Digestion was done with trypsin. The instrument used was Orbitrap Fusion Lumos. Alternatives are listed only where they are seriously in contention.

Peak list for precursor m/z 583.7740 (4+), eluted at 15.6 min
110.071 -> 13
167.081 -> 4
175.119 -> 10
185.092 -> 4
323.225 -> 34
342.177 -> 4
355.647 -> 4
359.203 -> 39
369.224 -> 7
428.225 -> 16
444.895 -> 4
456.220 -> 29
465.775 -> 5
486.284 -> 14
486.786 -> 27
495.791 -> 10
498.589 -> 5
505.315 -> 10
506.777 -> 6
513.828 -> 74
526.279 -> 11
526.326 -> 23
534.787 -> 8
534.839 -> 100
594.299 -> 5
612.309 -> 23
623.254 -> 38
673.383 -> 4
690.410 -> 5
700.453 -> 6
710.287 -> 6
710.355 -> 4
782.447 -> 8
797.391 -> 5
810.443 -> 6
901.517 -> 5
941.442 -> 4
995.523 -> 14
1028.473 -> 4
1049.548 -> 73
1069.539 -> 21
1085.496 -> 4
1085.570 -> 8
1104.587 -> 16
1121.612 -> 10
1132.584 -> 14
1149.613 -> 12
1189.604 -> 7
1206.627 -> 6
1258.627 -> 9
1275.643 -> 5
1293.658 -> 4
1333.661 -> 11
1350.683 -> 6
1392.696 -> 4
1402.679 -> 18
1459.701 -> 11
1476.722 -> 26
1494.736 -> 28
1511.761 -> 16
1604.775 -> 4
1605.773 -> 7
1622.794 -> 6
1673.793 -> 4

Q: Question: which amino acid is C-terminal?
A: R, that is, arginine.

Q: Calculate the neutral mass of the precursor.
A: That works out to 2331.067 Da: (m/z − 1.00728) × 4.

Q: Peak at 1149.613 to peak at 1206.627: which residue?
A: Observed difference: 57.014. Matching residue: glycine (G). Residue mass: 57.021.

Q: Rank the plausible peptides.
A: [TMTpro]-QSLGHGQHGSGSGQSPS[Phospho]PSR, 99%

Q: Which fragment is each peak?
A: Imm-H at 110.071, y1 at 175.119, y3-NH3 at 342.177, y6²⁺ at 355.647, y3 at 359.203, y4-H3PO4 at 428.225, b7²⁺ at 506.777, y6-H3PO4 at 612.309, y5 at 623.254, b4-NH3 at 673.383, b4 at 690.410, y6 at 710.287, b12-H2O²⁺ at 710.355, y8-H3PO4 at 797.391, b5-NH3 at 810.443, y10-H3PO4 at 941.442, b7-NH3 at 995.523, y11-H3PO4 at 1028.473, y12-H3PO4 at 1085.496, a8 at 1121.612, b8-NH3 at 1132.584, b8 at 1149.613, b9-NH3 at 1189.604, b9 at 1206.627, b10-H2O at 1275.643, b10 at 1293.658, b11-NH3 at 1333.661, b11 at 1350.683, b13-H2O at 1476.722, b13 at 1494.736, b14-H2O at 1604.775, b14-NH3 at 1605.773, b14 at 1622.794

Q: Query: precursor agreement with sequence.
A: That is an error of -0.4 ppm, since the calculated m/z is 583.7742.

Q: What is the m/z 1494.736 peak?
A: The peak at m/z 1494.736 belongs to b13, i.e. the first 13 residues (QSLGHGQHGSGSG), charge 1+.

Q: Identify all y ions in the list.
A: y1, y3, y5 and y6.